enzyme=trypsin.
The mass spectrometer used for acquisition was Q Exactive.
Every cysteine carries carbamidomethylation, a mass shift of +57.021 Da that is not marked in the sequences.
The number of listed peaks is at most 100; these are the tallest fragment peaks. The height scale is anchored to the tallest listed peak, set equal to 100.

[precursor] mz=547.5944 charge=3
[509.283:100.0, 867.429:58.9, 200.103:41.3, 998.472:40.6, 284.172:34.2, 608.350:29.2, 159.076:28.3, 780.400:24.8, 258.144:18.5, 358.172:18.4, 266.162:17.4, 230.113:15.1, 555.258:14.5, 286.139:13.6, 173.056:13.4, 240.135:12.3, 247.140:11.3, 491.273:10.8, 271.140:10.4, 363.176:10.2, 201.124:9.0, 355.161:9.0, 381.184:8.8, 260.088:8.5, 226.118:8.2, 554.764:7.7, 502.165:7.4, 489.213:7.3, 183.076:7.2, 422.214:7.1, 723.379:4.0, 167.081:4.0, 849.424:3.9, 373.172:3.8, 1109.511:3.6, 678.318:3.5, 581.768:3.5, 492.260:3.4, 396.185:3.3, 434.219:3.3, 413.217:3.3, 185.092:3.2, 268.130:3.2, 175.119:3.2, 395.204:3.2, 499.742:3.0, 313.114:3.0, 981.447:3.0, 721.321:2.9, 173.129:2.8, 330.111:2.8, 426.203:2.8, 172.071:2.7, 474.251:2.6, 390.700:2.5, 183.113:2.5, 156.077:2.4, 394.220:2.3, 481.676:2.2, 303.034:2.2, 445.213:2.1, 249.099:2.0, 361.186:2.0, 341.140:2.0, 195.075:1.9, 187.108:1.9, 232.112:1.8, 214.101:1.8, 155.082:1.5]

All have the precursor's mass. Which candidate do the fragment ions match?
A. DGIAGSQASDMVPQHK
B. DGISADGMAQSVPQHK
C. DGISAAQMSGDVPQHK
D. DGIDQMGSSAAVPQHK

Option C, DGISAAQMSGDVPQHK. Matched ions (b and y): 6 for A, 7 for B, 14 for C and 6 for D.

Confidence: 99%
Annotated peaks: y2 +HK 284.172, y4 +PQ 509.283, y5 +V 608.350, y6 +D 723.379, y7 +G 780.400, y7++ 390.700, y8 +S 867.429, y8++ 434.219, y9 +M 998.472, y9++ 499.742, y13++ 678.318, b2 +DG 173.056, b3 +I 286.139, b4 +S 373.172, y2-H2O 266.162, y3-H2O 394.220, y3-NH3 395.204, y4-H2O 491.273, y4-NH3 492.260, y8-H2O 849.424, y9-NH3 981.447, y10-NH3 1109.511, y10-H2O++ 554.764, y10-NH3++ 555.258, b3-H2O 268.130, b4-H2O 355.161, b5-H2O 426.203, a3 258.144, internal-SA 159.076, internal-IS-CO 173.129, internal-IS-H2O 183.113, internal-AQ 200.103, internal-IS 201.124, internal-PQ 226.118, internal-SAA 230.113, internal-SGD 260.088, internal-AAQ 271.140, internal-SAAQ 358.172, internal-PQH 363.176